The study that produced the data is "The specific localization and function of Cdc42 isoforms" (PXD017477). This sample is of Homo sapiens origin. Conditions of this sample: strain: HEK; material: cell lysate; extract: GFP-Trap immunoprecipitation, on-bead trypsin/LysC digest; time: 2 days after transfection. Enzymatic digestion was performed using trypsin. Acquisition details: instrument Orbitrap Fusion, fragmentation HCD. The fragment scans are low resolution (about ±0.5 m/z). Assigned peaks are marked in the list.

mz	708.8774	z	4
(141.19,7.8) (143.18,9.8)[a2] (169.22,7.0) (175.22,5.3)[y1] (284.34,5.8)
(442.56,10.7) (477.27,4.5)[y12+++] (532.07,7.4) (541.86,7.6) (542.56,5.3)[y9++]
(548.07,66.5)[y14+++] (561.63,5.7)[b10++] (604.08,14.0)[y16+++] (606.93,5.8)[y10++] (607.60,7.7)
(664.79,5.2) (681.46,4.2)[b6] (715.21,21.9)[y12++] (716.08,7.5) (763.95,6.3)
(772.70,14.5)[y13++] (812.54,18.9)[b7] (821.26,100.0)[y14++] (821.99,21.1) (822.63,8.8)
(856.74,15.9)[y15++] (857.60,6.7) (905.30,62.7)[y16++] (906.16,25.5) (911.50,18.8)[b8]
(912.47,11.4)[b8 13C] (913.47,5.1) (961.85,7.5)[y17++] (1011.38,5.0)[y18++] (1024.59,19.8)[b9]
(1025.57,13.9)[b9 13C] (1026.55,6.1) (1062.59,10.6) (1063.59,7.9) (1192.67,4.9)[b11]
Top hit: GLMELHMVLPAPDTDEKNGLNLLRR - very strong
Modified residues: none
Formula: C122H206N36O37S2
Theoretical neutral mass: 2831.4786 Da
Mass error: +0.7 ppm
Explained intensity: 73%
From protein: Stalled ribosome sensor GCN1 (GCN1, Q92616)
Location: 1105-1129